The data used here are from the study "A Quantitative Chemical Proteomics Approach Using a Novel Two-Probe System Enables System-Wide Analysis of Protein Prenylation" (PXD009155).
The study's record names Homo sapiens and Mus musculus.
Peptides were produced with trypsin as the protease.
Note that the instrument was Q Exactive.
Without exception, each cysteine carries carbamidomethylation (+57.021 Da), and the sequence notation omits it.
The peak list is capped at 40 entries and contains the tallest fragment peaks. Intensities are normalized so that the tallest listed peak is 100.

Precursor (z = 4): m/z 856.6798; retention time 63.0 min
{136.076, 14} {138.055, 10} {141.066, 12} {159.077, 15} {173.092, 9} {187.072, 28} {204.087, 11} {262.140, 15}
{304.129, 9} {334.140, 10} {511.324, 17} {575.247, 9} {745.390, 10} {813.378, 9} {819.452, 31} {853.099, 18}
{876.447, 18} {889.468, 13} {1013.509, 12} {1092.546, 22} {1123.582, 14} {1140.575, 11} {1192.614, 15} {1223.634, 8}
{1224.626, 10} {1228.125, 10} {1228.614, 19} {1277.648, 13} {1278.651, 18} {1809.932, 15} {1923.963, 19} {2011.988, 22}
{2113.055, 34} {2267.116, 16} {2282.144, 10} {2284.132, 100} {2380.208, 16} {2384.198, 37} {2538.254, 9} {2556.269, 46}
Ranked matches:
#1 GEFTGTYITAVTATSNEIKESPLHGTQNTIN(+0.98)K (0.85)
Mods: deamidation on N31 | Chemical formula: C148H235N39O54 | Theoretical neutral mass: 3422.6842 Da | Precursor mass error: +1.7 ppm | Explained intensity: 42% | Bond coverage: 9 of 31 | Protein match: Avidin (AVD, P02701) | Precursor neutral mass: 3422.690 Da
Assignments: 136.076 imm(Y), 159.077 a(2), 173.092 internal-TA, 187.072 b(2), 262.140 y(2), 334.140 b(3), 575.247 b(6)-H2O, 876.447 y(8), 1013.509 y(9), 1140.575 b(11), 1223.634 y(11), 1809.932 y(16), 1923.963 y(17), 2267.116 y(21)-NH3, 2284.132 y(21), 2538.254 y(24)-NH3